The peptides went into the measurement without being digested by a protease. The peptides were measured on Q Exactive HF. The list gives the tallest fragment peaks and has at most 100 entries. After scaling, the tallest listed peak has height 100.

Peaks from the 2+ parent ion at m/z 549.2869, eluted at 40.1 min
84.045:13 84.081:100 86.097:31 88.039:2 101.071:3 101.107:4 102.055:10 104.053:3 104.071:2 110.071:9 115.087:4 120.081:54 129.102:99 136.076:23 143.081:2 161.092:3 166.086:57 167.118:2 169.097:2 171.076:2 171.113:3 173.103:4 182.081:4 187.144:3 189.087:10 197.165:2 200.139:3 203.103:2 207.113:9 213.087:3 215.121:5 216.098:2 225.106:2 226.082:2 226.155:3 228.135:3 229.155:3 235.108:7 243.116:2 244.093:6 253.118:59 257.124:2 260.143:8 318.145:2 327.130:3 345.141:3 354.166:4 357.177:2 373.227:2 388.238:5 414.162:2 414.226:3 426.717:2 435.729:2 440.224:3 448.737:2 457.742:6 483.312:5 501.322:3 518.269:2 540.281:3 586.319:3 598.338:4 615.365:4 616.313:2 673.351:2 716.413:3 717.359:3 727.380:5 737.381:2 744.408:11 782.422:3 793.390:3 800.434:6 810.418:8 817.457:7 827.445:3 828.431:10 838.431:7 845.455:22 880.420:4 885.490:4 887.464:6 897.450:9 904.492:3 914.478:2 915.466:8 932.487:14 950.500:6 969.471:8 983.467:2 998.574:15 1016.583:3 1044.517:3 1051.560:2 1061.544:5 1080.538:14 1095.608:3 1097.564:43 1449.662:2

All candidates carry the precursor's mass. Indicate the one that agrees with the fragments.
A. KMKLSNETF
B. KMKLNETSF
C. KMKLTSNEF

Chosen: B (KMKLNETSF). Totals of matched b and y ions: 7 for A, 12 for B and 7 for C.

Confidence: very high, 99%
Interpreted peaks: 84.08 -> Imm-K-NH3, 253.12 -> y2, 166.09 -> y1, 120.08 -> Imm-F, 1097.56 -> precursor, 86.10 -> Imm-L/I, 845.46 -> b7, 932.49 -> b8, 84.05 -> Imm-E-H2O, 744.41 -> b6, 102.06 -> Imm-E, 828.43 -> b7-NH3, 260.14 -> b2, 915.47 -> b8-NH3, 969.47 -> y8, 817.46 -> a7, 838.43 -> y7, 235.11 -> y2-H2O, 457.74 -> b8-H2O++, 483.31 -> b4-H2O, 727.38 -> b6-NH3, 388.24 -> b3, 101.11 -> a1, 615.37 -> b5, 354.17 -> y3, 598.34 -> b5-NH3, 501.32 -> b4, 904.49 -> a8, 716.41 -> a6, 827.45 -> b7-H2O, 345.14 -> int(NET), 104.05 -> Imm-M, 540.28 -> precursor-H2O++, 414.23 -> b7-H2O++, 327.13 -> int(NET-H2O), 357.18 -> int(LNE), 914.48 -> b8-H2O, 243.12 -> b2-NH3, 373.23 -> int(MKL)